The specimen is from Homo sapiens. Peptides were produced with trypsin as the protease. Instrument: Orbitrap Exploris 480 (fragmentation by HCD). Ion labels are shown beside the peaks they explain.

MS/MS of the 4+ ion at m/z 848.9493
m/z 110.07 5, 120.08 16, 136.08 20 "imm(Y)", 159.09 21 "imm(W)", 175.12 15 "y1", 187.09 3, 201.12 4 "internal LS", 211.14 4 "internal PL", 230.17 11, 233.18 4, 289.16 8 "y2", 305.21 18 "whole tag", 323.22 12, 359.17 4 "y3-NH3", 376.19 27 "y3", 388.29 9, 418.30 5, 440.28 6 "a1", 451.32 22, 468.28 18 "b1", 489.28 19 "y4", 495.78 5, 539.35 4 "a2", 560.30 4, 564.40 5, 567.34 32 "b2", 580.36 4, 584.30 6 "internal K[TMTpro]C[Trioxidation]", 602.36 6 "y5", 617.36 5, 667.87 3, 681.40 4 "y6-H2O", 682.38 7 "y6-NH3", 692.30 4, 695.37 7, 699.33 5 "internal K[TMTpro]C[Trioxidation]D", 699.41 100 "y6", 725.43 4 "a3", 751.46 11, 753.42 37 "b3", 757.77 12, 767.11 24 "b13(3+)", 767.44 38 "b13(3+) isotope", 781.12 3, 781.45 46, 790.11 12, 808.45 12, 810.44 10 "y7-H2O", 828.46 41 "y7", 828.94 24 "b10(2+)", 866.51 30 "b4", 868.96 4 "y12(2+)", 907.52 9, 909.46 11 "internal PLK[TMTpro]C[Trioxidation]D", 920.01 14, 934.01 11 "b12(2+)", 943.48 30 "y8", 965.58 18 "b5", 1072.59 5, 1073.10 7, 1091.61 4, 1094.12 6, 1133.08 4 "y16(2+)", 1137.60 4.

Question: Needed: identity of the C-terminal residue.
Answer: Arginine, written R.

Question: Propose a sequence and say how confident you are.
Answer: [TMTpro]-YVWLVYEQDRPLK[TMTpro]C[Trioxidation]DEPILSNR - 0.90

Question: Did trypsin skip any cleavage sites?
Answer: Total missed: 1 (after K13).

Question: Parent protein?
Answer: Phosphatidylethanolamine-binding protein 1 (PEBP1, P30086), residues 120 to 141.

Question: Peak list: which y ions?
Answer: y1, y2, y3, y4, y5, y6, y7, y8, y12 and y16.